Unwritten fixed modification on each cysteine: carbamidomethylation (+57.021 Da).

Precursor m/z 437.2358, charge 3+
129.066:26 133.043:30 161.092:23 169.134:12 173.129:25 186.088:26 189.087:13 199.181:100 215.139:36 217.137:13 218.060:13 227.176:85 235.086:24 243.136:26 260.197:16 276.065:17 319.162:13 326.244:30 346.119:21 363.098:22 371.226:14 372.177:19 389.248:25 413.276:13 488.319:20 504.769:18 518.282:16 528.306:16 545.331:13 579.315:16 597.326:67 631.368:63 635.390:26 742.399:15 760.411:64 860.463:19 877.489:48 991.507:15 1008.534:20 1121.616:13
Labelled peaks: {"y3 +NKK": 389.248, "y4 +V": 488.319, "y5 +F": 635.390, "y7 +NQ": 877.489, "y8 +M": 1008.534, "y8++": 504.769, "y9 +L": 1121.616, "b2 +TS": 189.087, "y7-NH3": 860.463, "y8-NH3": 991.507, "a2": 161.092}
Interpretation: TSLMNQFVNKK 99%
Elemental formula: C57H96N16O17S; Precursor mass error: -0.3 ppm; Explained intensity: 22%; Bonds covered: 6 of 10; Neutral mass: 1308.686 Da

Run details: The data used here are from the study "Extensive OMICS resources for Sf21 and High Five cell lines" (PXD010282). The study covers Spodoptera frugiperda and Trichoplusia ni. Recorded for this sample: strain: High Five; material: cells; extract: tryptic peptides, high pH reversed-phase prefractionated; method: MaxQuant Andromeda peak list, HCD FTMS. Protein digestion was performed with trypsin. The peak lists were processed by MaxQuant, which moves fragments of known charge to their 1+ m/z.